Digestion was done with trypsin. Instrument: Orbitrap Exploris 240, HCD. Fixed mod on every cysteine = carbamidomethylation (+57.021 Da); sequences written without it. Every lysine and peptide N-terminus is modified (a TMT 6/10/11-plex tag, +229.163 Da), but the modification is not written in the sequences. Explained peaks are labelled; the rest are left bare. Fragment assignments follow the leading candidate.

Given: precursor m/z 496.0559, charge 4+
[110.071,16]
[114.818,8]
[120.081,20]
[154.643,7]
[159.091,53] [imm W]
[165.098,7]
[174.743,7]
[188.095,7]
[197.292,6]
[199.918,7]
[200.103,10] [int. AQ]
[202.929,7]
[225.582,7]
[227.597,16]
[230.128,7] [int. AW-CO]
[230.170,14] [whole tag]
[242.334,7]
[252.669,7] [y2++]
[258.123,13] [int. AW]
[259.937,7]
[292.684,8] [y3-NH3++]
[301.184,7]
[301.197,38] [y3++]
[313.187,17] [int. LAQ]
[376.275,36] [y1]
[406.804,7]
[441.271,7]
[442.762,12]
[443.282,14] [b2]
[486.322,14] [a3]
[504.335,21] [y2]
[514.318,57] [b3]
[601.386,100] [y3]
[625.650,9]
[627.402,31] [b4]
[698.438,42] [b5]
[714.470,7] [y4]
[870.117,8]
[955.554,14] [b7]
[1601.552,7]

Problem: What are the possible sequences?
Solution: VNAIAWALAQIPQK (prob. 99%)

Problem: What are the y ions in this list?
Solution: y1, y2, y3 and y4.

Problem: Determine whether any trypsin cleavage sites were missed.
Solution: Zero.

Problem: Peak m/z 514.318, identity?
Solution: m/z 514.318 is labelled b3, which refers to the first 3 residues (VNA), charge 1+.